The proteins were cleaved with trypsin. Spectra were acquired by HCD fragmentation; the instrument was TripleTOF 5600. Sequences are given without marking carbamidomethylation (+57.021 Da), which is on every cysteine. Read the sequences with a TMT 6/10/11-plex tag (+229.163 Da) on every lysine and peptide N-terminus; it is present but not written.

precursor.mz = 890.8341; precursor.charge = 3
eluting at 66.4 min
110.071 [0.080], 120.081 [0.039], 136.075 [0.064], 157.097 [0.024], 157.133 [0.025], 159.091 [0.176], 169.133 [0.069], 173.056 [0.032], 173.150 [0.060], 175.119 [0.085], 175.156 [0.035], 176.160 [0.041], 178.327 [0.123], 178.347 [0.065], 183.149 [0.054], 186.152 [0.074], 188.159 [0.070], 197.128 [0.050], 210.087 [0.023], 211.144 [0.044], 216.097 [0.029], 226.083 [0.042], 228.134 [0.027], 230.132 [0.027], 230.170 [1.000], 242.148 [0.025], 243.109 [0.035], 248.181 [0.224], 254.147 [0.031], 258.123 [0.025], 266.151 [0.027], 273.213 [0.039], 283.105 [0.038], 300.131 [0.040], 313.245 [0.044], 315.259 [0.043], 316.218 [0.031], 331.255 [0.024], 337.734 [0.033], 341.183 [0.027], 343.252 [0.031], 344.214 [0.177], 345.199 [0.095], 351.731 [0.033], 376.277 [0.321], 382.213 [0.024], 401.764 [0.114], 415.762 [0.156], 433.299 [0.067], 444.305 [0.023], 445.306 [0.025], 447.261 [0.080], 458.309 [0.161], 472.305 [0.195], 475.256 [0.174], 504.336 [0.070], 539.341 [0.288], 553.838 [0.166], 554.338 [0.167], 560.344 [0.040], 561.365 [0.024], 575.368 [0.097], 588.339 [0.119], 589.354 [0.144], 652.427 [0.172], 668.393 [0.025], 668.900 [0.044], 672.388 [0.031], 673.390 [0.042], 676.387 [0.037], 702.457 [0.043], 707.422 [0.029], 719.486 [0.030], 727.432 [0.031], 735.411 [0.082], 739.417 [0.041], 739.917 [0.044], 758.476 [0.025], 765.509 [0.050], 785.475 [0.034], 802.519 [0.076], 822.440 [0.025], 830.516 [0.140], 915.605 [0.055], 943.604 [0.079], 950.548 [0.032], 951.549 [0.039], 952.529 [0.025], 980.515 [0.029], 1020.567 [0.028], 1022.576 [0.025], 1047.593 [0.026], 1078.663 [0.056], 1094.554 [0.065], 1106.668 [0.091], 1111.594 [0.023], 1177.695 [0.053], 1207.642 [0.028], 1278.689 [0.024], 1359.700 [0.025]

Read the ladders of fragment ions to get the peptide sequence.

The precursor, m/z 890.8341 with charge state 3+, has neutral mass 2669.480 Da.

The y-ion series, read from the C-terminus, with a start of 19.018 (water plus a proton):
y1 376.277: +357.259 = K(+229.16)
y2 539.341: +163.064 = Y
y3 652.427: +113.086 = L/I
y4 765.509: +113.082 = L/I
From: last y ion; to: whole peptide (MH+); difference: 1904.98 = residues not identified by this step

b ladder (N-terminus first), start = proton (1.007):
b1 345.199: +344.192 = D with the terminal +229.16
b2 702.457: +357.258 = K(+229.16)
b3 830.516: +128.059 = Q
b4 943.604: +113.088 = L/I
b5 1106.668: +163.064 = Y
b6 1177.695: +71.027 = A

From b 1177.695, y 765.509 and the neutral mass: 728.29 = residues not identified by this step

Combined: DKQLYA{728.29}LLYK. These steps give only the mass of each gap. Any L could be I.

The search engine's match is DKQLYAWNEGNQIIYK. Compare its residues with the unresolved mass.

WNEGNQ weighs 728.288, for the gap of 728.29.
Whole peptide: calculated 2669.479 Da, measured 2669.480.

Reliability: 0.99
Annotated peaks:
imm(Y): 136.075
imm(W): 159.091
tag ion: 230.170
internal-GNQ: 300.131
b1: 345.199
b2++: 351.731
y1: 376.277
b3++: 415.762
b4++: 472.305
y2: 539.341
b5++: 553.838
b5++ 13C: 554.338
y8-H2O++: 588.339
b6++: 589.354
y3: 652.427
b7-H2O++: 673.390
b2: 702.457
b8++: 739.417
b8++ 13C: 739.917
y4: 765.509
a3: 802.519
b3: 830.516
a4: 915.605
b4: 943.604
a5: 1078.663
b5: 1106.668
b6: 1177.695
Probable second peptide in the scan: NMLFSGTNIAAGK [z=2] - y2 433.299, b2 475.256, y3 504.336, b4 735.411, b5 822.440, b7 980.515, b8 1094.554, b9 1207.642